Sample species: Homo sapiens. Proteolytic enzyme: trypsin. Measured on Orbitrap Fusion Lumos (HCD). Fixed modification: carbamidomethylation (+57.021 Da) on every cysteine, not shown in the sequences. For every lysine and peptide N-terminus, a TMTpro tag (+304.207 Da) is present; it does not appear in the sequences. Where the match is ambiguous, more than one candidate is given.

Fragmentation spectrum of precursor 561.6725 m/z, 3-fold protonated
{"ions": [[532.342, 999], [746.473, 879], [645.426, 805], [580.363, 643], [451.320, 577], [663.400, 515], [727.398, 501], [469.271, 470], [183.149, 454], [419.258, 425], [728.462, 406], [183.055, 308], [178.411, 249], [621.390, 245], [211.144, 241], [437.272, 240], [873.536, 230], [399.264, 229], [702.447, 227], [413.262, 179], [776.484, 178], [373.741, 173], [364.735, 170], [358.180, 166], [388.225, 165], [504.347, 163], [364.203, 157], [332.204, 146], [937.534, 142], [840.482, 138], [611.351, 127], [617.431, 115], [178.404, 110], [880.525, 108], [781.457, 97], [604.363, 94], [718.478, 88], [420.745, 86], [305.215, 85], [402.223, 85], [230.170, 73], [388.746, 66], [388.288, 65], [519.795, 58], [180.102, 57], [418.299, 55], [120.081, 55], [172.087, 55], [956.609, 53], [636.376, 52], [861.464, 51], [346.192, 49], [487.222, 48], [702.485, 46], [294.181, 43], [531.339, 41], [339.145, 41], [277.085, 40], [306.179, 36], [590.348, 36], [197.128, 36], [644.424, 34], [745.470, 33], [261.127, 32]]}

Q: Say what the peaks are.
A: 451.320 = y1+ | 580.363 = y2+ | 727.398 = y3+ | 364.203 = y3++ | 840.482 = y4+ | 420.745 = y4++ | 937.534 = y5+ | 469.271 = y5++ | 519.795 = y6++ | 419.258 = b1+ | 532.342 = b2+ | 645.426 = b3+ | 746.473 = b4+ | 956.609 = b6+ | 663.400 = y3-CH4SO+ | 332.204 = y3-CH4SO++ | 776.484 = y4-CH4SO+ | 388.746 = y4-CH4SO++ | 873.536 = y5-CH4SO+ | 437.272 = y5-CH4SO++ | 728.462 = b4-H2O+ | 504.347 = a2+ | 617.431 = a3+ | 718.478 = a4+ | 183.149 = int PL-CO | 211.144 = int PL | 261.127 = int LM[+15.9949] | 277.085 = int M[+15.9949]E | 358.180 = int PLM[+15.9949] | 487.222 = int PLM[+15.9949]E | 305.215 = cleaved tag

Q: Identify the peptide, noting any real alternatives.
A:
1. NLLTPLM[+15.9949]EK (secure, 99%)

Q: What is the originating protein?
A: Exportin-T (XPOT, O43592), residues 619 to 627.

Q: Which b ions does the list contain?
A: b1, b2, b3, b4 and b6.

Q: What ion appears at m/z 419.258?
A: The peak at m/z 419.258 is the ion b1+, which here means the first residue (N), charge 1+.

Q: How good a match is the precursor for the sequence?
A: The calculated value is m/z 561.6717, and the resulting error is +1.4 ppm.